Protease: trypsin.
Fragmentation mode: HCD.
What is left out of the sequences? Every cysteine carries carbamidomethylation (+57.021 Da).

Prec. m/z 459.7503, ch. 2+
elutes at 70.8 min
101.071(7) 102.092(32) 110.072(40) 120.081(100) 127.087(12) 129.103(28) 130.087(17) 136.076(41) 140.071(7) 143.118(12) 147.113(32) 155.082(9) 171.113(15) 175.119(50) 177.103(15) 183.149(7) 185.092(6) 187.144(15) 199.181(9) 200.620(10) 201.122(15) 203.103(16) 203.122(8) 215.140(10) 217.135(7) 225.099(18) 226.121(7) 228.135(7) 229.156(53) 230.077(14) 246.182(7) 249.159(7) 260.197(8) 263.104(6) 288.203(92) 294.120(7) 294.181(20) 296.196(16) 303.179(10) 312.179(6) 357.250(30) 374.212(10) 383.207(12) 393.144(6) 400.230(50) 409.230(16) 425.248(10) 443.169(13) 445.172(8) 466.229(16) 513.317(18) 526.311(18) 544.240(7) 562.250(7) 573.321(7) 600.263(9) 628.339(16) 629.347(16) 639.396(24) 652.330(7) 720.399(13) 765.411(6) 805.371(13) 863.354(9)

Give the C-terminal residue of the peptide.
Lysine (K).

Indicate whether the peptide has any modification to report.
No reportable modification.

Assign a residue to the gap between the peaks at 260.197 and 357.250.
Measured gap 97.053 versus residue mass 97.053: a match to proline (P).

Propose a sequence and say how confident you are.
  TPFTDPLK (very high, 99%)

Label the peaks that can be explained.
147.113 y1 | 260.197 y2 | 357.250 y3 | 573.321 y5 | 720.399 y6 | 409.230 y7(2+) | 562.250 b5 | 129.103 y1-18 | 130.087 y1-17 | 544.240 b5-18 | 171.113 a2 | 120.081 immonium F

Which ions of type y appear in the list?
y1, y2, y3, y5, y6 and y7.